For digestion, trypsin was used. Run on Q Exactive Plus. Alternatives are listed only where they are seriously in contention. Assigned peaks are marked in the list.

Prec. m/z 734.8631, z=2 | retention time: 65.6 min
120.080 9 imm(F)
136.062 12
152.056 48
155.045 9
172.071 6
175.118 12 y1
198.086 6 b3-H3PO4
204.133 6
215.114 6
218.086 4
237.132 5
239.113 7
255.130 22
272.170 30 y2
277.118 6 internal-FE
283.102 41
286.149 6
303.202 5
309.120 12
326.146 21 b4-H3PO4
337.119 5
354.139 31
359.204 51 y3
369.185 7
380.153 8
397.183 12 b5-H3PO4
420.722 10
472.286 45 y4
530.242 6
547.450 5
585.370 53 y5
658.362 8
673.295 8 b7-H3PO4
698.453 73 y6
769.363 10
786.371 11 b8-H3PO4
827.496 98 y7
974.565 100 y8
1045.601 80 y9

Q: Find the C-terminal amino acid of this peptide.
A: R (arginine).

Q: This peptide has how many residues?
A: Residues: 13.

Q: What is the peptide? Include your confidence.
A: {"AS[Phospho]GQAFELILSPR": "near certain, 99%"}

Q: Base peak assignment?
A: m/z 974.565, ion y8, the last 8 residues (FELILSPR), charge 1+.